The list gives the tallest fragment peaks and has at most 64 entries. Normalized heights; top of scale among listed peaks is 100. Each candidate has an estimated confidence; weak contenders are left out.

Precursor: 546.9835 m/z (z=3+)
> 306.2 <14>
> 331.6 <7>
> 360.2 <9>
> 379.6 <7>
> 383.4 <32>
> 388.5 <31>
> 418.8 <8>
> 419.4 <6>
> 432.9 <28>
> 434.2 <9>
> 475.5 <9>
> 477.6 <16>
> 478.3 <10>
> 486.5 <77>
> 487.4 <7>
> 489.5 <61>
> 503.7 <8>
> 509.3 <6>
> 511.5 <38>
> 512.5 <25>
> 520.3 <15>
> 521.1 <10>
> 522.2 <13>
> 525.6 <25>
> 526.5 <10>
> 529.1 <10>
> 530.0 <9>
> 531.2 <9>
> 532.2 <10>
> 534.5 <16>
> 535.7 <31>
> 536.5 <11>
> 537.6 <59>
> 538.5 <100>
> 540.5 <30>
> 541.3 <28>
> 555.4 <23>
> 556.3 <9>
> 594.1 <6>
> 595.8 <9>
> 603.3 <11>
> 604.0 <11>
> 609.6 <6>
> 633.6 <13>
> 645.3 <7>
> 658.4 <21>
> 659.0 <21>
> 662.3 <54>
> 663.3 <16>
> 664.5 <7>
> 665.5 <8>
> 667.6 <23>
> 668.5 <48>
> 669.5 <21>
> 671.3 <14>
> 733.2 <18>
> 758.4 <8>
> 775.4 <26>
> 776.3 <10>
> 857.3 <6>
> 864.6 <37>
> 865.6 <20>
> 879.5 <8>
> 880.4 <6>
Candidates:
* KLEAILPVINNQMR (confidence 0.99)
PTMs: none
Elemental formula: C72H127N21O20S
Error: -0.0 ppm
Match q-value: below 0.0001
Organism: Eubacterium limosum
Observed mass: 1637.929 Da
Residues whose order the peaks leave open: K1-I5
Assigned peaks:
y2: 306.2
y3: 434.2
y5: 662.3
y5++: 331.6
y6: 775.4
y6++: 388.5
y8++: 486.5
b5: 555.4
b6: 668.5
b7++: 383.4
b8: 864.6
b8++: 432.9
b9++: 489.5
b12++: 667.6
b13++: 733.2
y5-NH3: 645.3
y6-NH3: 758.4
b10-H2O++: 537.6
b5 iso1: 556.3
y5 iso1: 663.3
b6 iso1: 669.5
y6 iso1: 776.3
b8 iso1: 865.6

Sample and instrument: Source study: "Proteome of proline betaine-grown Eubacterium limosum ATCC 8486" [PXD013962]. Sample: Eubacterium limosum. Cleaved with trypsin. Measurements were performed with Orbitrap Fusion as the instrument. Fragment m/z values are accurate only to about 0.5.